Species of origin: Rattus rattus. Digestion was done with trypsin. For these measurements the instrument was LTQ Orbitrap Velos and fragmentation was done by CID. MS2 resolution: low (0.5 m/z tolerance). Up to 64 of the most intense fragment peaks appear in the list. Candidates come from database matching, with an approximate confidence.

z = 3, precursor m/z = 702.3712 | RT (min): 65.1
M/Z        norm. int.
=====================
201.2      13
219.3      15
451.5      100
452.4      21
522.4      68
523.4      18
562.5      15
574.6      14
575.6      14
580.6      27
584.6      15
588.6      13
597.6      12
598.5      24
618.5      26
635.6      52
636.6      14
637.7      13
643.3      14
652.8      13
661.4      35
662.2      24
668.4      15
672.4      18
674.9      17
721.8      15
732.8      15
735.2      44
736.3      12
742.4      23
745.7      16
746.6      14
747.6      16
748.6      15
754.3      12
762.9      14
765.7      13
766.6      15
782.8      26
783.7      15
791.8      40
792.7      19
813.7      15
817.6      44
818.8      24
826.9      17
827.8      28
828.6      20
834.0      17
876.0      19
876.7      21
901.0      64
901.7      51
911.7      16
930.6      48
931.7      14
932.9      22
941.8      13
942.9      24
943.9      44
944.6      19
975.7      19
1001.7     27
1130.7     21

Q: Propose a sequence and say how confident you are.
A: [iTRAQ8plex]-AELAGALAEM[Oxidation]ETM[Oxidation]K[iTRAQ8plex]
ID confidence: almost certain
Other possibilities: none found

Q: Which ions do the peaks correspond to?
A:
* 451.5 = y1
* 598.5 = y2
* 828.6 = y4
* 975.7 = y5
* 588.6 = y7²⁺
* 618.5 = b3
* 817.6 = b6
* 930.6 = b7
* 1001.7 = b8
* 1130.7 = b9
* 452.4 = y1 13C
* 818.8 = b6 13C
* 931.7 = b7 13C